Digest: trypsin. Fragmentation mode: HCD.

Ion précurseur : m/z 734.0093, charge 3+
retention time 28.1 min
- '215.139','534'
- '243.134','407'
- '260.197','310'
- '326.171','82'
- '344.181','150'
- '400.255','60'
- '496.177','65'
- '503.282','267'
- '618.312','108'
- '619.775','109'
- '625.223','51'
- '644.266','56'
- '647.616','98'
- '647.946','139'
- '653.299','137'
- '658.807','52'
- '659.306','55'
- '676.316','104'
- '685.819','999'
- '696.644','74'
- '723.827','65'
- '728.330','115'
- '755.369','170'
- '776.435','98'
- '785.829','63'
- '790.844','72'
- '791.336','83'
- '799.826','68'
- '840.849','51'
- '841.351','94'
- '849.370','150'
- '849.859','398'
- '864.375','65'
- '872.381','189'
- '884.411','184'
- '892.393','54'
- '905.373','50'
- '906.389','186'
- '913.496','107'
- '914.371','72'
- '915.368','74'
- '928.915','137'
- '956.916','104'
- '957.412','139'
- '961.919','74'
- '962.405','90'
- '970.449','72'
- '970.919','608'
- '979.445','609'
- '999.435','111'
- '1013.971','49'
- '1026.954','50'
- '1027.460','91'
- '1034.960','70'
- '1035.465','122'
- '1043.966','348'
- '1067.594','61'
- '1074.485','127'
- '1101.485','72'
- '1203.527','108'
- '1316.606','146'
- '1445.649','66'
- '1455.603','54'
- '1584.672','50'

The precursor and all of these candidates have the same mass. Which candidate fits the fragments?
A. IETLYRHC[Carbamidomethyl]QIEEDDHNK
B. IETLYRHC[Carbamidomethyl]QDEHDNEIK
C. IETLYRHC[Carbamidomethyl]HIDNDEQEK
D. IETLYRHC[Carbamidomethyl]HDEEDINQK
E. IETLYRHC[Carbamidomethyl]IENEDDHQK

Candidate B.

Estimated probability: 0.99
Labelled peaks: 215.14 a2, 243.13 b2, 260.20 y2, 326.17 b3-H2O, 344.18 b3, 496.18 internal-EHDN, 503.28 y4, 618.31 y5, 644.27 y10^2, 653.30 y15^3, 658.81 b10^2, 659.31 b10^2 iso1, 728.33 p-NH3^3, 755.37 y6, 776.44 b6, 790.84 y12^2, 840.85 b13-NH3^2, 841.35 b13-NH3^2 iso1, 849.37 b13^2, 872.38 y13^2, 884.41 y7, 906.39 b14^2, 913.50 b7, 928.92 y14^2, 961.92 b15-H2O^2, 962.41 b15-NH3^2, 970.45 y15-H2O^2, 970.92 b15^2, 979.45 y15^2, 999.44 y8, 1027.46 b16^2, 1034.96 y16-H2O^2, 1035.47 y16-H2O^2 iso1, 1043.97 y16^2, 1316.61 b10, 1445.65 b11